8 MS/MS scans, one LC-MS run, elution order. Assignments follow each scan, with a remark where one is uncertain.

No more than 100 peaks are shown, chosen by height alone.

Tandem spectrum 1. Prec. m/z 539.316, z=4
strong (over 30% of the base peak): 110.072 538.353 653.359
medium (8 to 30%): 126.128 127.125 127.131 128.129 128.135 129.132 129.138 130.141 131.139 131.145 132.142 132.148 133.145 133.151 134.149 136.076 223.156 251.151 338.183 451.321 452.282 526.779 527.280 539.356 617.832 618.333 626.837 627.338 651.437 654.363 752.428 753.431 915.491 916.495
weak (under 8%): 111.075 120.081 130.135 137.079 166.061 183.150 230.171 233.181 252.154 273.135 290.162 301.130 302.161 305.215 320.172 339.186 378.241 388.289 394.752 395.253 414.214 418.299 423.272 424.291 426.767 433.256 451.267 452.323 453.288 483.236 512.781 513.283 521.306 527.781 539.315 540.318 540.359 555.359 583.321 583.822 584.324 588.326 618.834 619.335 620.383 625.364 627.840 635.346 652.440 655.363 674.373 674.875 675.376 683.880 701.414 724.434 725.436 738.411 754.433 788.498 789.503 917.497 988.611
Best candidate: [TMTpro]-FSNVYHLSIHISK[TMTpro] picked at isotope +1
Assignment confidence: firm, 99%
Peak annotations: 451.321 (y1), 651.437 (y3), 788.498 (y4), 394.752 (y4^2), 988.611 (y6), 701.414 (y9^2), 452.282 (b1), 653.359 (b3), 752.428 (b4), 915.491 (b5), 526.779 (b6^2), 583.321 (b7^2), 626.837 (b8^2), 521.306 (b2-H2O), 635.346 (b3-H2O), 617.832 (b8-H2O^2), 674.373 (b9-H2O^2), 424.291 (a1), 625.364 (a3), 724.434 (a4), 223.156 (int(HL-CO)), 251.151 (int(HL)), 273.135 (int(YH-CO)), 301.130 (int(YH)), 320.172 (int(HLS-H2O)), 338.183 (int(HLS)), 414.214 (int(YHL)), 451.267 (int(HLSI)), 513.283 (int(VYHL)), 110.072 (imm. H), 120.081 (imm. F), 136.076 (imm. Y), 305.215 (cleaved tag), 126.128 (reporter), 127.125 (reporter), 127.131 (reporter), 128.129 (reporter), 128.135 (reporter), 129.132 (reporter), 129.138 (reporter), 130.135 (reporter), 130.141 (reporter), 131.139 (reporter), 131.145 (reporter), 132.142 (reporter), 132.148 (reporter), 133.145 (reporter), 133.151 (reporter), 134.149 (reporter), 111.075 (imm. H iso1), 137.079 (imm. Y iso1), 252.154 (int(HL) iso1), 339.186 (int(HLS) iso1), 395.253 (y4^2 iso1), 452.323 (y1 iso1), 453.288 (b1 iso1), 527.280 (b6^2 iso1), 527.781 (b6^2 iso2), 583.822 (b7^2 iso1), 584.324 (b7^2 iso2), 618.333 (b8-H2O^2 iso1), 618.834 (b8-H2O^2 iso2), 619.335 (b8-H2O^2 iso3), 627.338 (b8^2 iso1), 627.840 (b8^2 iso2), 652.440 (y3 iso1), 654.363 (b3 iso1), 655.363 (b3 iso2), 674.875 (b9-H2O^2 iso1), 675.376 (b9-H2O^2 iso2), 725.436 (a4 iso1), 753.431 (b4 iso1), 754.433 (b4 iso2), 789.503 (y4 iso1), 916.495 (b5 iso1), 917.497 (b5 iso2)

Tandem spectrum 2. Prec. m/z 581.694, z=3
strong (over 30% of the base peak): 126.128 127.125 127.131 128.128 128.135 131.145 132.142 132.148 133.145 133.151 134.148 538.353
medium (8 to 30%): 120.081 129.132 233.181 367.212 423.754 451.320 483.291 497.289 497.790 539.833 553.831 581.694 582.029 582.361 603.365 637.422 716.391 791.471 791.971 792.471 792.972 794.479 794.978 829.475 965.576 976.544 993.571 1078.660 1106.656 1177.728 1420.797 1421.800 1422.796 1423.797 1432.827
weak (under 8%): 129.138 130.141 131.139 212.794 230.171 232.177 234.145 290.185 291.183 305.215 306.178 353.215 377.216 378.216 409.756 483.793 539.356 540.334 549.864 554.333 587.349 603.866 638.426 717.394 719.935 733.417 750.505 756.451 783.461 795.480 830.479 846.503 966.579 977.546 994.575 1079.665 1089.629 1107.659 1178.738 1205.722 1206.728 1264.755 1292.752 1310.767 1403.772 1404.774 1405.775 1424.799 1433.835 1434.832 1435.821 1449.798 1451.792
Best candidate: no reliable match

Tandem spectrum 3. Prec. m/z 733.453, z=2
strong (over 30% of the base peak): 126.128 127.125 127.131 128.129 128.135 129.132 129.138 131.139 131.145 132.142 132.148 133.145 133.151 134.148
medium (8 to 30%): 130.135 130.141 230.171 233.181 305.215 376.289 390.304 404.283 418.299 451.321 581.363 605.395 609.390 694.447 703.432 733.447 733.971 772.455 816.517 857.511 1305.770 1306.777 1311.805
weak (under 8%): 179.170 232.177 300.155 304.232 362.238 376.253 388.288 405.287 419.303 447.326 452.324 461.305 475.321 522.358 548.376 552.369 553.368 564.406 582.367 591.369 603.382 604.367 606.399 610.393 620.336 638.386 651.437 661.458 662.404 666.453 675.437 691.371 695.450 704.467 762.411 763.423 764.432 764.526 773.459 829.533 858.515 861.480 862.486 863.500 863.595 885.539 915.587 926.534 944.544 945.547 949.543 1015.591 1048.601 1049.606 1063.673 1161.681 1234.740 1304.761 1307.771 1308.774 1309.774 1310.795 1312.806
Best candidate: [TMTpro]-LYLYSAK[TMTpro]
Assignment confidence: firm, 99%
Peak annotations: 451.321 (y1), 522.358 (y2), 609.390 (y3), 772.455 (y4), 885.539 (y5), 1048.601 (y6), 418.299 (b1), 581.363 (b2), 694.447 (b3), 857.511 (b4), 944.544 (b5), 926.534 (b5-H2O), 390.304 (a1), 666.453 (a3), 733.447 (p^2), 305.215 (cleaved tag), 126.128 (reporter), 127.125 (reporter), 127.131 (reporter), 128.129 (reporter), 128.135 (reporter), 129.132 (reporter), 129.138 (reporter), 130.135 (reporter), 130.141 (reporter), 131.139 (reporter), 131.145 (reporter), 132.142 (reporter), 132.148 (reporter), 133.145 (reporter), 133.151 (reporter), 134.148 (reporter), 419.303 (b1 iso1), 452.324 (y1 iso1), 582.367 (b2 iso1), 610.393 (y3 iso1), 695.450 (b3 iso1), 773.459 (y4 iso1), 858.515 (b4 iso1), 945.547 (b5 iso1), 1049.606 (y6 iso1)

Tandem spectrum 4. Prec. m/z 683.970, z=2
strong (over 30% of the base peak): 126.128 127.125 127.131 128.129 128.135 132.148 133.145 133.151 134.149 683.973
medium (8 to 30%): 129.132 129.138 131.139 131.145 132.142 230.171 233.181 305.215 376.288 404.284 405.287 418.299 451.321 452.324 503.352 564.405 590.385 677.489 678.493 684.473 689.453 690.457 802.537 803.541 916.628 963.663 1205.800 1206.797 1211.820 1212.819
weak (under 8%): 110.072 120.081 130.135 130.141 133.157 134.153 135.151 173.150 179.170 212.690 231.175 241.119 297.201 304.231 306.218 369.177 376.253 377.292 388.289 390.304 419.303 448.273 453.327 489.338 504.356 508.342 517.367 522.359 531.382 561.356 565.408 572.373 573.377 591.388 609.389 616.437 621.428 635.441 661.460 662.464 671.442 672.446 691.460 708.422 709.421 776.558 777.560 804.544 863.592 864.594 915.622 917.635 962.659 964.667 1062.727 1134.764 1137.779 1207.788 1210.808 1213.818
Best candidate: [TMTpro]-VVSVLIK[TMTpro] picked at isotope +1
Assignment confidence: firm, 99%
Peak annotations: 451.321 (y1), 564.405 (y2), 677.489 (y3), 776.558 (y4), 863.592 (y5), 962.659 (y6), 404.284 (b1), 503.352 (b2), 590.385 (b3), 689.453 (b4), 802.537 (b5), 915.622 (b6), 572.373 (b3-H2O), 671.442 (b4-H2O), 376.288 (a1), 661.460 (a4), 305.215 (cleaved tag), 126.128 (reporter), 127.125 (reporter), 127.131 (reporter), 128.129 (reporter), 128.135 (reporter), 129.132 (reporter), 129.138 (reporter), 130.135 (reporter), 130.141 (reporter), 131.139 (reporter), 131.145 (reporter), 132.142 (reporter), 132.148 (reporter), 133.145 (reporter), 133.151 (reporter), 133.157 (reporter), 134.149 (reporter), 134.153 (reporter), 135.151 (reporter), 306.218 (cleaved tag iso1), 377.292 (a1 iso1), 405.287 (b1 iso1), 452.324 (y1 iso1), 453.327 (y1 iso2), 504.356 (b2 iso1), 565.408 (y2 iso1), 573.377 (b3-H2O iso1), 591.388 (b3 iso1), 662.464 (a4 iso1), 672.446 (b4-H2O iso1), 678.493 (y3 iso1), 690.457 (b4 iso1), 691.460 (b4 iso2), 777.560 (y4 iso1), 803.541 (b5 iso1), 804.544 (b5 iso2), 864.594 (y5 iso1), 916.628 (b6 iso1), 917.635 (b6 iso2), 963.663 (y6 iso1), 964.667 (y6 iso2)

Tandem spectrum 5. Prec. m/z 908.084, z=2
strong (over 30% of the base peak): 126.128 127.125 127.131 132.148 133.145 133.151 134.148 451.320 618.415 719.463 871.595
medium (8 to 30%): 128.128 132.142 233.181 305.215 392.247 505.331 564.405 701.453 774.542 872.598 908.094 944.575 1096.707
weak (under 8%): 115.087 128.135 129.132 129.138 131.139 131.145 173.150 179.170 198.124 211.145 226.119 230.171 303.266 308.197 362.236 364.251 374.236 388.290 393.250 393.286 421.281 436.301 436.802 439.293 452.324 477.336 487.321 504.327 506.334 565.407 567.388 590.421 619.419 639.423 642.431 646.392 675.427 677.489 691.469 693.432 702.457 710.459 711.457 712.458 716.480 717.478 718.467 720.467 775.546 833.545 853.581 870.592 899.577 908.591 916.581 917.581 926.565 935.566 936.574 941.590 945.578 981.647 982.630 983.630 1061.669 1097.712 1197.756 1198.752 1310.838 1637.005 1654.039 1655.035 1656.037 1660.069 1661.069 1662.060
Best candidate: [TMTpro]-SLLTPQPPLLK[TMTpro]
Assignment confidence: firm, 99%
Peak annotations: 451.320 (y1), 564.405 (y2), 677.489 (y3), 774.542 (y4), 871.595 (y5), 436.301 (y5^2), 1096.707 (y7), 1197.756 (y8), 1310.838 (y9), 392.247 (b1), 505.331 (b2), 618.415 (b3), 719.463 (b4), 944.575 (b6), 982.630 (y6-NH3), 487.321 (b2-H2O), 701.453 (b4-H2O), 926.565 (b6-H2O), 364.251 (a1), 477.336 (a2), 590.421 (a3), 691.469 (a4), 916.581 (a6), 198.124 (int(PQ-CO)), 211.145 (int(PL)), 226.119 (int(PQ)), 308.197 (int(PPL)), 421.281 (int(PPLL)), 646.392 (int(PQPPLL)), 305.215 (cleaved tag), 126.128 (reporter), 127.125 (reporter), 127.131 (reporter), 128.128 (reporter), 128.135 (reporter), 129.132 (reporter), 129.138 (reporter), 131.139 (reporter), 131.145 (reporter), 132.142 (reporter), 132.148 (reporter), 133.145 (reporter), 133.151 (reporter), 134.148 (reporter), 393.250 (b1 iso1), 436.802 (y5^2 iso1), 452.324 (y1 iso1), 506.334 (b2 iso1), 565.407 (y2 iso1), 619.419 (b3 iso1), 702.457 (b4-H2O iso1), 720.467 (b4 iso1), 775.546 (y4 iso1), 872.598 (y5 iso1), 917.581 (a6 iso1), 945.578 (b6 iso1), 983.630 (y6-NH3 iso1), 1097.712 (y7 iso1), 1198.752 (y8 iso1)

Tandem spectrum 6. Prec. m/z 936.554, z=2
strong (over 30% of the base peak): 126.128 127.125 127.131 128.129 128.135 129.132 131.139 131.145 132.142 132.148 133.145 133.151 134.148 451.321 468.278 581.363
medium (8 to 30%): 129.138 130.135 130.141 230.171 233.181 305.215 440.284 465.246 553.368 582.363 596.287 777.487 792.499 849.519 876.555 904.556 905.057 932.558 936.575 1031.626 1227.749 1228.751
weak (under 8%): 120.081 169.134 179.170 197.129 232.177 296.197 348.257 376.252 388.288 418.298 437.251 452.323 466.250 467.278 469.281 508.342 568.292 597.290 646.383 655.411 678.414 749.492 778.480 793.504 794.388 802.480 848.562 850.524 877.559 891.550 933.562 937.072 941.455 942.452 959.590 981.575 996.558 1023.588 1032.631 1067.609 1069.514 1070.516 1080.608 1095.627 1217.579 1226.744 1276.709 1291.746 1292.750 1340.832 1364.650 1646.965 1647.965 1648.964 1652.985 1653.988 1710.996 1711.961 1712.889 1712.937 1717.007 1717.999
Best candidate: [TMTpro]-YLPVVM[Oxidation]GPLMK[TMTpro]
Assignment confidence: firm, 99%
Peak annotations: 451.321 (y1), 792.499 (y4), 849.519 (y5), 996.558 (y6), 1095.627 (y7), 1291.746 (y9), 646.383 (y9^2), 468.278 (b1), 581.363 (b2), 678.414 (b3), 777.487 (b4), 876.555 (b5), 1023.588 (b6), 1080.608 (b7), 932.558 (y6-CH4SO), 1031.626 (y7-CH4SO), 1227.749 (y9-CH4SO), 1340.832 (y10-CH4SO), 959.590 (b6-CH4SO), 1226.744 (b9-CH4SO), 440.284 (a1), 553.368 (a2), 749.492 (a4), 848.562 (a5), 904.556 (p-CH4SO^2), 169.134 (int(PV-CO)), 197.129 (int(PV)), 296.197 (int(PVV)), 305.215 (cleaved tag), 126.128 (reporter), 127.125 (reporter), 127.131 (reporter), 128.129 (reporter), 128.135 (reporter), 129.132 (reporter), 129.138 (reporter), 130.135 (reporter), 130.141 (reporter), 131.139 (reporter), 131.145 (reporter), 132.142 (reporter), 132.148 (reporter), 133.145 (reporter), 133.151 (reporter), 134.148 (reporter), 452.323 (y1 iso1), 469.281 (b1 iso1), 582.363 (b2 iso1), 793.504 (y4 iso1), 850.524 (y5 iso1), 877.559 (b5 iso1), 905.057 (p-CH4SO^2 iso1), 933.562 (y6-CH4SO iso1), 1032.631 (y7-CH4SO iso1), 1228.751 (y9-CH4SO iso1), 1292.750 (y9 iso1)

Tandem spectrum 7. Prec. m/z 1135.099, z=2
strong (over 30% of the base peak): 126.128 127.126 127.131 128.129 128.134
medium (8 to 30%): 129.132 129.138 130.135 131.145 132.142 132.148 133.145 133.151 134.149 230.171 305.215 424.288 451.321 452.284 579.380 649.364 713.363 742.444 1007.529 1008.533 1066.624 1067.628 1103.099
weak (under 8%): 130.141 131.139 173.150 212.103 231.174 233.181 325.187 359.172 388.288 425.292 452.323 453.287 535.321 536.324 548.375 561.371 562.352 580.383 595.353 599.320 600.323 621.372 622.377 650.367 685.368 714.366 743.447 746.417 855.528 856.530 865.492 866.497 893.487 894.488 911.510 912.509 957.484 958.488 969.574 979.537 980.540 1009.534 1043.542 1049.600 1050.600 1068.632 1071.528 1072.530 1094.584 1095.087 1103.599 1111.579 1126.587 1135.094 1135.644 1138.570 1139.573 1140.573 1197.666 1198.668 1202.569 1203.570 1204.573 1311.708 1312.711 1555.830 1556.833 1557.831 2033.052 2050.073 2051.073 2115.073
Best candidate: [TMTpro]-FM[Oxidation]NPFNMPNLYQK[TMTpro] picked at isotope +1
Assignment confidence: firm, 99%
Peak annotations: 451.321 (y1), 579.380 (y2), 742.444 (y3), 855.528 (y4), 969.574 (y5), 1066.624 (y6), 1197.666 (y7), 1311.708 (y8), 1555.830 (y10), 452.284 (b1), 599.320 (b2), 713.363 (b3), 957.484 (b5), 1071.528 (b6), 1202.569 (b7), 561.371 (y2-H2O), 562.352 (y2-NH3), 1049.600 (y6-NH3), 535.321 (b2-CH4SO), 649.364 (b3-CH4SO), 746.417 (b4-CH4SO), 893.487 (b5-CH4SO), 1007.529 (b6-CH4SO), 1138.570 (b7-CH4SO), 424.288 (a1), 685.368 (a3), 212.103 (int(NP)), 325.187 (int(PNL)), 359.172 (int(NPF)), 305.215 (cleaved tag), 126.128 (reporter), 127.126 (reporter), 127.131 (reporter), 128.129 (reporter), 128.134 (reporter), 129.132 (reporter), 129.138 (reporter), 130.135 (reporter), 130.141 (reporter), 131.139 (reporter), 131.145 (reporter), 132.142 (reporter), 132.148 (reporter), 133.145 (reporter), 133.151 (reporter), 134.149 (reporter), 425.292 (a1 iso1), 452.323 (y1 iso1), 453.287 (b1 iso1), 536.324 (b2-CH4SO iso1), 580.383 (y2 iso1), 600.323 (b2 iso1), 650.367 (b3-CH4SO iso1), 714.366 (b3 iso1), 743.447 (y3 iso1), 856.530 (y4 iso1), 894.488 (b5-CH4SO iso1), 958.488 (b5 iso1), 1008.533 (b6-CH4SO iso1), 1009.534 (b6-CH4SO iso2), 1050.600 (y6-NH3 iso1), 1067.628 (y6 iso1), 1068.632 (y6 iso2), 1072.530 (b6 iso1), 1139.573 (b7-CH4SO iso1), 1140.573 (b7-CH4SO iso2), 1198.668 (y7 iso1), 1203.570 (b7 iso1), 1204.573 (b7 iso2), 1312.711 (y8 iso1), 1556.833 (y10 iso1), 1557.831 (y10 iso2)

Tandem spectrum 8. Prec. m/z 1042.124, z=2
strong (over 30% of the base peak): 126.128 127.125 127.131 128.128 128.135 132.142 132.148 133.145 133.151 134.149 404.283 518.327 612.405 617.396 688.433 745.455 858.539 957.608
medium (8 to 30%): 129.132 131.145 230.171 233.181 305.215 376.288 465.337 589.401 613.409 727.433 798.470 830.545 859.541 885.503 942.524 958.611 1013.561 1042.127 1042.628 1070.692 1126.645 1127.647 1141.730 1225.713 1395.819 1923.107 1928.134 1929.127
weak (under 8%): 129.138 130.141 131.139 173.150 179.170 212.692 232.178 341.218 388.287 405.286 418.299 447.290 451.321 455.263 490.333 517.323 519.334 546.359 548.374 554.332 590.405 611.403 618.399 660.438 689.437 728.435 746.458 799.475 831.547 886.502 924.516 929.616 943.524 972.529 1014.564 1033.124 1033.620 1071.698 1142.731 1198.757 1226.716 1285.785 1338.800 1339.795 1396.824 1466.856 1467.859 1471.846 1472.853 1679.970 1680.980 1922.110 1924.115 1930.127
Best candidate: unidentified

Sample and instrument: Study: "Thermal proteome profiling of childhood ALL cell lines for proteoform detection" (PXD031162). The sample was obtained from Homo sapiens. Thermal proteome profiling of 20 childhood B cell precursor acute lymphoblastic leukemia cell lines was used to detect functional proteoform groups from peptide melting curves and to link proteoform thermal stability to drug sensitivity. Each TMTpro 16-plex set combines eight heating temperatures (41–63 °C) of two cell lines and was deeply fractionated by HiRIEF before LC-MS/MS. Recorded for this sample: material: cells; health: childhood B cell precursor acute lymphoblastic leukemia; extract: soluble protein after heat treatment; fraction: 56. The proteins had been digested by trypsin. Spectra were acquired by HCD fragmentation; the instrument was Q Exactive HF.